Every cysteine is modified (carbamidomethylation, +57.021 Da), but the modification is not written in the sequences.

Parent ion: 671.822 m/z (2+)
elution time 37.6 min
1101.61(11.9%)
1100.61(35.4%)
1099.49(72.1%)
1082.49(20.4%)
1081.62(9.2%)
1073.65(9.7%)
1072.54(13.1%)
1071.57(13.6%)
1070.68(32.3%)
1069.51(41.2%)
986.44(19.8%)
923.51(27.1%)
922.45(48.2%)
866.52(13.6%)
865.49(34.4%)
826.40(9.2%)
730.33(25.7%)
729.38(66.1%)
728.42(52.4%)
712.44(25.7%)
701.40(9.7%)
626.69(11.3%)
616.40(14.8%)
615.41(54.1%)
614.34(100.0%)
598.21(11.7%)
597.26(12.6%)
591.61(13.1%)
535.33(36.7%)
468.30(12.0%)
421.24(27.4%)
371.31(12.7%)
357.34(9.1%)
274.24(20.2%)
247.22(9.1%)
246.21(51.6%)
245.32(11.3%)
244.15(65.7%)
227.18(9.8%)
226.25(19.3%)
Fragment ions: 244.15 (y2) | 357.34 (y3) | 614.34 (y5) | 728.42 (y6) | 865.49 (y7) | 922.45 (y8) | 1069.51 (y9) | 535.33 (y9^2) | 274.24 (b2) | 421.24 (b3) | 729.38 (b6) | 826.40 (b7) | 986.44 (b8) | 1099.49 (b9) | 226.25 (y2-H2O) | 597.26 (b5-H2O) | 1082.49 (b9-NH3) | 246.21 (a2) | 701.40 (a6) | 730.33 (b6 iso1) | 866.52 (y7 iso1) | 923.51 (y8 iso1) | 1070.68 (y9 iso1) | 1100.61 (b9 iso1)
Likeliest peptide: CLFGHNPCLPK
P(correct): 0.99
Monoisotopic mass: 1341.6322 Da
Bond coverage: 8 of 10
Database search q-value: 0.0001
Residues whose order the peaks leave open: C1-L2, P10-K11

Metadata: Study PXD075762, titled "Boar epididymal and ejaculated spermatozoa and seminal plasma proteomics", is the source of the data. The sample is from Sus scrofa domesticus. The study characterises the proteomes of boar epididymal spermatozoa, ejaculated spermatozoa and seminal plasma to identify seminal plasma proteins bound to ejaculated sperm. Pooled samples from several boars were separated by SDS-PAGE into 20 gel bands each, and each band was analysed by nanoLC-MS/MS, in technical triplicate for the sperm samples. Recorded for this sample: strain: Pietrain; material: epididymal spermatozoa; health: mature fertile; fraction: gel band 14; extract: SDS extraction, SDS-PAGE in-gel tryptic digest. Protease for the digest: trypsin. The measurements used LTQ Orbitrap Velos as the mass spectrometer and CID for fragmentation. Fragment m/z values are accurate only to about 0.5.